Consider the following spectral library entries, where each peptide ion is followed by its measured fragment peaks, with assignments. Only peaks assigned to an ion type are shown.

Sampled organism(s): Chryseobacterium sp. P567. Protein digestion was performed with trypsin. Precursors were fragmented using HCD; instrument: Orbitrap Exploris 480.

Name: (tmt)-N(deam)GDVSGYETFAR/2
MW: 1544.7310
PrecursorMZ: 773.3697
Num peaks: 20
120.081 21 Imm-F
136.076 29 Imm-Y
158.092 13 y1-NH3
175.119 60 y1
230.170 100 tag ion
345.198 31 b1
494.273 28 y4
517.245 79 b3
616.309 22 b4
703.345 16 b5
760.367 37 b6
764.364 29 precursor-H2O 2+
843.394 13 y7
923.427 27 b7
930.432 16 y8
1029.499 73 y9
1052.471 32 b8
1135.501 12 b9-H2O
1153.524 19 b9
1201.548 44 y11
Estimated probability: 0.99